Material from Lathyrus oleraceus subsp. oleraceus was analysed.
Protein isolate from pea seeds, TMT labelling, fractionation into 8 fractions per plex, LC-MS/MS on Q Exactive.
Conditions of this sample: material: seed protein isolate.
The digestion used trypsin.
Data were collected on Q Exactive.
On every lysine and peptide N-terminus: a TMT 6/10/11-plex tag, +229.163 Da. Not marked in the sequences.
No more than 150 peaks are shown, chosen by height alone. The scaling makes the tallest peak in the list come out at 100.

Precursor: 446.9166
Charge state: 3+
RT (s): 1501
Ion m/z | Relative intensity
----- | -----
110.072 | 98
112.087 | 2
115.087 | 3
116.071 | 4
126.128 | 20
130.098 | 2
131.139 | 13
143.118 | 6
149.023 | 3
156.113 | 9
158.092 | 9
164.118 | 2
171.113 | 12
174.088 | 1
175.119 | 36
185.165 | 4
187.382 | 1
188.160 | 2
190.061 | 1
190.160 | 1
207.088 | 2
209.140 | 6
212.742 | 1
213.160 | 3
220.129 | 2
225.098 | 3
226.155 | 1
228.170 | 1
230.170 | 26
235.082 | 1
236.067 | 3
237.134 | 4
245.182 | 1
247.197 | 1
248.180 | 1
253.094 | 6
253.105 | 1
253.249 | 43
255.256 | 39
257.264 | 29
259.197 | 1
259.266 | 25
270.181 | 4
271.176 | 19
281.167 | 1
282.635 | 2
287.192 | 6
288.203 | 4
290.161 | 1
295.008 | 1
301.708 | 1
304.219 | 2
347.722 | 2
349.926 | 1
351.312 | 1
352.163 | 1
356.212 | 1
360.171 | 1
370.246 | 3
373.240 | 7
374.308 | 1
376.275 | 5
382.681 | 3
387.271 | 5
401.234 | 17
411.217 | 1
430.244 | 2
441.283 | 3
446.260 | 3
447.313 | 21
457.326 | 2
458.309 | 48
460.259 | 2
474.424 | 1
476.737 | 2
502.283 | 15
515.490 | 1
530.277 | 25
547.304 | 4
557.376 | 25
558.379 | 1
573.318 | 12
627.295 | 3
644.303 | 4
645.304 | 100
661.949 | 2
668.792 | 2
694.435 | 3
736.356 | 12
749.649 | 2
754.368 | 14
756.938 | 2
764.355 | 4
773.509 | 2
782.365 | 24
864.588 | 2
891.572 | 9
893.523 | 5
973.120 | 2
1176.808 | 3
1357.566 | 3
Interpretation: GNEDHVAVIR
Reliability: very high
Competing matches: none found
Modifications: only the fixed ones
Bond coverage: 9 of 9
Order not fixed by the main ion series: none
Peak assignments:
Imm-H 110.07
Imm-R-17 112.09
reporter ion 126.13
reporter ion 131.14
int VA-28 143.12
y(1)-17 158.09
int VA 171.11
y(1) 175.12
int VI-28 185.17
int HV-28 209.14
int VI 213.16
int DH-28 225.10
intact tag 230.17
int HV 237.13
int DH 253.09
a(1) 259.20
int VAV 270.18
y(2)-17 271.18
b(1) 287.19
y(2) 288.20
y(6)(2+) 347.72
int DHV 352.16
y(3)-17 370.25
a(2) 373.24
b(5)-18(2+) 382.68
y(3) 387.27
b(2) 401.23
y(4)-17 441.28
y(4) 458.31
b(7)(2+) 476.74
a(3) 502.28
b(3) 530.28
y(5) 557.38
y(5) iso1 558.38
b(4)-18 627.30
b(4) 645.30
y(6) 694.44
a(5) 754.37
b(5)-18 764.36
b(5) 782.37